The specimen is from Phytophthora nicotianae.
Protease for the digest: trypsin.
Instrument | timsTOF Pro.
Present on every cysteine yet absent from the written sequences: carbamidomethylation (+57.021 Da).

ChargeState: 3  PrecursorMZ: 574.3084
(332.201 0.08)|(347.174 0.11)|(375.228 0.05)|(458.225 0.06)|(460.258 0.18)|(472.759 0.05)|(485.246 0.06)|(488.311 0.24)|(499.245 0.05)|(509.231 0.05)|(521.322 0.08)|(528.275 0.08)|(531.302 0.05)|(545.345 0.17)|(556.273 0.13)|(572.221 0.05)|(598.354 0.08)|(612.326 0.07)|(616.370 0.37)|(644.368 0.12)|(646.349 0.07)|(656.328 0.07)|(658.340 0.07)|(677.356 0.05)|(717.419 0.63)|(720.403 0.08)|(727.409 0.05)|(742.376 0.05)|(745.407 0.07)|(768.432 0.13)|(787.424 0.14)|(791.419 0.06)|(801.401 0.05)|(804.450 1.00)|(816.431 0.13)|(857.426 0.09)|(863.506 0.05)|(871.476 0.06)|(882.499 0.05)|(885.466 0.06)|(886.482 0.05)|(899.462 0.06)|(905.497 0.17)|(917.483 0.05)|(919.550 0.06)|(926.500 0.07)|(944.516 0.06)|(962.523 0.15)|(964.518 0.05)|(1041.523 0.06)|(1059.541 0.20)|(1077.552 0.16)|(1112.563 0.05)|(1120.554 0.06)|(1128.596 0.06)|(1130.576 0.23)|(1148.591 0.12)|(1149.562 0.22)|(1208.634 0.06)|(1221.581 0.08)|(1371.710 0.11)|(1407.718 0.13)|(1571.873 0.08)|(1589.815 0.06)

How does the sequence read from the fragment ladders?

At charge 3+, a precursor m/z of 574.3084 gives a neutral mass of 1719.903 Da.

The y series goes from the C-terminus, and its starting value is water plus a proton (19.018):
y 375.228: +356.210 = a stretch that the mass alone does not identify
y 488.311: +113.083 = L/I
y 616.370: +128.059 = Q
y 717.419: +101.049 = T
y 804.450: +87.031 = S
y 905.497: +101.047 = T
y 962.523: +57.026 = G
y 1077.552: +115.029 = D
y 1148.591: +71.039 = A
Last y ion to whole peptide (MH+): 572.32 = a stretch that the mass alone does not identify

b series from the N-terminal end, starting value H+ (1.007):
b 332.201: +331.194 = a stretch that the mass alone does not identify
b 460.258: +128.057 = Q
b 816.431: +356.173 = a stretch that the mass alone does not identify
b 917.483: +101.052 = T

Given the precursor mass, the b ion at 460.258 and the y ion at 1148.591 break bonds that are 113.07 apart: L/I

Combined: {331.194}QLADGTSTQL{356.210}. These steps give only the mass of each gap. Mass does not tell L from I, so L stands for either.

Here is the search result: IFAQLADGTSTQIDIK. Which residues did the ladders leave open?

331.194: IFA, 331.190 by calculation
356.210: DIK, 356.206 by calculation
The peptide's calculated mass is 1719.904 Da.

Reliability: 99%
Matched peaks:
  804.45 y7
  717.42 y6
  616.37 y5
  488.31 y4
  1130.58 y11-H2O
  1059.54 y10-H2O
  460.26 b4
  905.50 y8
  1077.55 y10
  962.52 y9
  787.42 y7-NH3
  816.43 b8
  1148.59 y11
  347.17 FAQ internal
  1371.71 y13-H2O
  598.35 y5-H2O
  332.20 b3
  899.46 b9-H2O
  944.52 y9-H2O
  1589.82 y15-H2O
  458.23 TQID internal
  472.76 y9-H2O²⁺
  917.48 b9
  742.38 b7-NH3
  375.23 y3